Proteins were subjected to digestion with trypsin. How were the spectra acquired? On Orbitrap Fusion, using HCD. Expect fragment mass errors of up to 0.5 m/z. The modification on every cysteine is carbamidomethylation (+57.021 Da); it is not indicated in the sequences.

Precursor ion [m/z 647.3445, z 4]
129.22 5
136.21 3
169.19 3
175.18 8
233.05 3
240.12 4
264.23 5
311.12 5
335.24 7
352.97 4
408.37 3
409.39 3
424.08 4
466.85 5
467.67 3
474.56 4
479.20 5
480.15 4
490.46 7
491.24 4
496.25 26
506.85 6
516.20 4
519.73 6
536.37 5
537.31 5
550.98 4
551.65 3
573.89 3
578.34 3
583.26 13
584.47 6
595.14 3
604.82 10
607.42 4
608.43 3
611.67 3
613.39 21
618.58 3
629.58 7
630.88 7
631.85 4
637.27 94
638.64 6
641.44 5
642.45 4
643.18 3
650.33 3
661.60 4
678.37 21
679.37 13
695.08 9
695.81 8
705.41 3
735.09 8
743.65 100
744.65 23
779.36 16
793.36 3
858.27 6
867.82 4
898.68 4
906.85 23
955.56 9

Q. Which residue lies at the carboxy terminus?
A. Arginine [R].

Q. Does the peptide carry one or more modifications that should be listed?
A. The answer is no.

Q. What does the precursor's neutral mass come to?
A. M = (m/z − 1.00728) × 4 = 2585.349 Da.

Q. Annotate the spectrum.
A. 175.18 is y1, 613.39 is y5, 695.08 is y13++, 743.65 is y14++, 496.25 is y14+++, 779.36 is y15++, 906.85 is y18++, 604.82 is y18+++, 637.27 is y19+++, 536.37 is b6, 607.42 is b7, 678.37 is b8, 136.21 is imm(Y)

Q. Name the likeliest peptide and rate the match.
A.
1. KAPAPAAAPPSAAPYGTNPGEGRPGKR 0.99

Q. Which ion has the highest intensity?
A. The ion observed at m/z 743.65 is y14++. It represents the last 14 residues (PYGTNPGEGRPGKR), charge 2+.

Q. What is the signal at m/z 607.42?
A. It is b7 at m/z 607.42: the first 7 residues (KAPAPAA), charge 1+.